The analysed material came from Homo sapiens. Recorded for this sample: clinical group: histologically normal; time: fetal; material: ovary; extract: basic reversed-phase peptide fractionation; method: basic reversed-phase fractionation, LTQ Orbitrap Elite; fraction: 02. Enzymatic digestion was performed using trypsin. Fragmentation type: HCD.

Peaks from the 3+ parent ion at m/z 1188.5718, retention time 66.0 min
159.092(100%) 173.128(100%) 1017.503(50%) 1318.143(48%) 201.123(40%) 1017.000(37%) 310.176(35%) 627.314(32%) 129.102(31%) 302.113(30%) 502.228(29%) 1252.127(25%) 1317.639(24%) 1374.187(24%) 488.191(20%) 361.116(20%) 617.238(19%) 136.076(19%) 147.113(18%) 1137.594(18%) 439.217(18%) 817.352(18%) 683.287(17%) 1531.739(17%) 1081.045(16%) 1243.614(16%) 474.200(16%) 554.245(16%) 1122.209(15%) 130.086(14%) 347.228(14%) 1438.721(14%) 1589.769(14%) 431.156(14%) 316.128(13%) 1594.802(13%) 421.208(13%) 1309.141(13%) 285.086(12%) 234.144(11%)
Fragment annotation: 129.102 y1-H2O | 130.086 y1-NH3 | 136.076 imm Y | 147.113 y1 | 159.092 imm W | 173.128 a2 | 201.123 b2 | 302.113 internal-WD | 310.176 y2 | 316.128 internal-WE | 361.116 internal-MND | 421.208 y3-H2O | 431.156 internal-DWE | 439.217 y3 | 474.200 internal-LMND | 488.191 internal-WDW | 502.228 b4 | 554.245 y4 | 617.238 internal-WDWE | 683.287 y5 | 817.352 b6 | 1017.000 y16++ | 1017.503 y16++ iso1 | 1081.045 y17++ | 1137.594 y18++ | 1243.614 y20-NH3++ | 1252.127 y20++ | 1309.141 y21-NH3++ | 1317.639 y21++ | 1318.143 y21++ iso1 | 1374.187 y22++ | 1438.721 y23++
Top hit: TVWDWELMNDIKPIWQRPSKEVEEDEYK (99%)
Mods: none
Molecular formula: C162H239N39O50S
Calculated monoisotopic mass: 3562.7079 Da
Explained intensity: 87%
Bond coverage: 14 of 27
Protein: Endoplasmin (HSP90B1, P14625)
Residues: 329-356
Taxon: Homo sapiens
Stretches of unproven order: T1-V2, W3-D4, N9-D10, P13-E23